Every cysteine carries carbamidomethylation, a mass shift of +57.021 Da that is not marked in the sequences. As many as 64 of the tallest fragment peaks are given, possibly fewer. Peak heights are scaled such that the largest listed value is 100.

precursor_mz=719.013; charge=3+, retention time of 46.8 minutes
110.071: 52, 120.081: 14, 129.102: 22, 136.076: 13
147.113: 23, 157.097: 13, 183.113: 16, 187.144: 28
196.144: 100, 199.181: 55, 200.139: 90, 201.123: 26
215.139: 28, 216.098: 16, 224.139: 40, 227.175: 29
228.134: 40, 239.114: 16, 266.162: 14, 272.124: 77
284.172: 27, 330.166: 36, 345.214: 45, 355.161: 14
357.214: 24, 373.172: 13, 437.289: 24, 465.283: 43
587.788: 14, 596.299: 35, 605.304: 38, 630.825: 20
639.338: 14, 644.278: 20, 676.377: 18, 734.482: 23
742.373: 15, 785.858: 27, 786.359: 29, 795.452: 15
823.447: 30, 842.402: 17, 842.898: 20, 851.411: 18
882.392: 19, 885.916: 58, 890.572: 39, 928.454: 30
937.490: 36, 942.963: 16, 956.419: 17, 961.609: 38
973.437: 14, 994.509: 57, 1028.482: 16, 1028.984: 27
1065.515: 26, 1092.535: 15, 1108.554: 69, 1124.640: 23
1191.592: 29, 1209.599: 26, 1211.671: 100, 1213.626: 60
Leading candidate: VGDISLGDFWHWEETVHK, probability 99%
Calculated monoisotopic mass: 2154.0171 Da
Explained intensity: 29%
Backbone bonds with an ion: 11 of 17
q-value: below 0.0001
Observed mass: 2154.017 Da
Peaks accounted for:
- 272.12: b3
- 885.92: y14²⁺
- 110.07: imm H
- 330.17: internal ETV
- 596.30: y5-NH3
- 928.45: y7
- 786.36: y12²⁺ M+1
- 785.86: y12²⁺
- 1028.98: y17²⁺ M+1
- 284.17: y2
- 1065.52: y8
- 147.11: y1
- 129.10: a2
- 842.90: y13²⁺ M+1
- 842.40: y13²⁺
- 1028.48: y17²⁺
- 742.37: y6
- 120.08: imm F
- 266.16: y2-H2O
- 157.10: b2
- 373.17: internal GDIS

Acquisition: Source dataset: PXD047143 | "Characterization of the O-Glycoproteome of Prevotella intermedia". The sample was obtained from Prevotella intermedia ATCC 25611 = DSM 20706. Sample conditions: strain: ATCC 25611. The proteins were cleaved with trypsin. Spectrometer: Orbitrap Fusion Lumos.